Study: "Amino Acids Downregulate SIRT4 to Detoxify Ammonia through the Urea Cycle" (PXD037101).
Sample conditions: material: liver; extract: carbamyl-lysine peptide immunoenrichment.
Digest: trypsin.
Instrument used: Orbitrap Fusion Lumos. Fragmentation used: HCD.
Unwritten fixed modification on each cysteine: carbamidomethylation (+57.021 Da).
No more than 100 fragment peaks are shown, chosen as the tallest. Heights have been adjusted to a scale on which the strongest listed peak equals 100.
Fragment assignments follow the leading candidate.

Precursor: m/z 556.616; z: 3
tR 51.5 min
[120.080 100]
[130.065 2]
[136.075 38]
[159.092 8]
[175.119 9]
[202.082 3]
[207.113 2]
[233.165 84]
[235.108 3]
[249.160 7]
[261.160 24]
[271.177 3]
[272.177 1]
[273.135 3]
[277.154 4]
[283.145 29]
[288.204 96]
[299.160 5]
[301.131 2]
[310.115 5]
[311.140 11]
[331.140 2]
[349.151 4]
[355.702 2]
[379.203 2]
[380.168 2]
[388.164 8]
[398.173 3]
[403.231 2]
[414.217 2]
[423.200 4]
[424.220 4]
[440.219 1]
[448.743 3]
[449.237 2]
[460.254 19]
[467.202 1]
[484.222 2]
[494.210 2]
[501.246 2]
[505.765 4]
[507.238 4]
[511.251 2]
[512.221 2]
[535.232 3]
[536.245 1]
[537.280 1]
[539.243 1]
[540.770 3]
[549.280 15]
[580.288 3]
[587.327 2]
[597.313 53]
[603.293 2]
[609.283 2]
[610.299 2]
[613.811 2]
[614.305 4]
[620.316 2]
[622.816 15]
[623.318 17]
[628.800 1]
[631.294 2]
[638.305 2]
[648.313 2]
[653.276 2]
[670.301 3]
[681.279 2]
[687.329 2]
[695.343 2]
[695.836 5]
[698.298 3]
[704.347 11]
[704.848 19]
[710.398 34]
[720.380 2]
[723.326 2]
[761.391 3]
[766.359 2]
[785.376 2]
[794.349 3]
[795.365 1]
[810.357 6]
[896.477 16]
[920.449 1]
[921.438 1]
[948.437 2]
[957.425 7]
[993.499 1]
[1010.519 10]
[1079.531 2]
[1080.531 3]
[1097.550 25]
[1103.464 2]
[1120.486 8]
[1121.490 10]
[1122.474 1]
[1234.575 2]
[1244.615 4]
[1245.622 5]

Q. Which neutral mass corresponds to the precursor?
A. It comes to 1666.826 Da, via (m/z − 1.00728) × 3.

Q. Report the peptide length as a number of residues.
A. Its length is 13 residues.

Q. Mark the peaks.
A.
- 175.119: y1 +R
- 288.204: y2 +I
- 403.231: y3 +D
- 460.254: y4 +G
- 597.313: y5 +H
- 299.160: y5^2+
- 710.398: y6 +L
- 355.702: y6^2+
- 896.477: y7 +W
- 448.743: y7^2+
- 1010.519: y8 +N
- 505.765: y8^2+
- 1097.550: y9 +S
- 549.280: y9^2+
- 1244.615: y10 +F
- 622.816: y10^2+
- 704.347: y11^2+ +Y
- 261.160: b2 +FL
- 424.220: b3 +Y
- 271.177: y2-NH3
- 580.288: y5-NH3
- 993.499: y8-NH3
- 1080.531: y9-NH3
- 540.770: y9-NH3^2+
- 613.811: y10-H2O^2+
- 614.305: y10-NH3^2+
- 695.343: y11-H2O^2+
- 695.836: y11-NH3^2+
- 233.165: a2
- 202.082: SN internal
- 207.113: FS-CO internal
- 235.108: FS internal
- 249.160: LY-CO internal
- 273.135: NW-CO internal
- 277.154: LY internal
- 283.145: YF-CO internal
- 301.131: NW internal
- 310.115: HGD internal
- 311.140: YF internal
- 331.140: FSN-H2O internal
- 349.151: FSN internal
- 388.164: SNW internal
- 398.173: YFS internal
- 414.217: NWL internal
- 423.200: LHGD internal
- 501.246: SNWL internal
- 535.232: FSNW internal
- 120.080: F immonium
- 136.075: Y immonium
- 159.092: W immonium
- 623.318: y10^2+ M+1
- 704.848: y11^2+ M+1
- 1245.622: y10 M+1

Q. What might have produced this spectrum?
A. FLYFSNWLHGDIR
Reliability: 0.99

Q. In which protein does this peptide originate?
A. Selenium-binding protein 2 (Selenbp2, Q63836), residues 321 to 333; it is shared, with other genes numbering 1.

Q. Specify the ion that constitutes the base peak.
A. The peak at m/z 120.080 belongs to F immonium, i.e. the immonium ion of phenylalanine.

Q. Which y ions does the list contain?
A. y1, y2, y3, y4, y5, y6, y7, y8, y9, y10 and y11.

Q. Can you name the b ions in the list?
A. b2 and b3.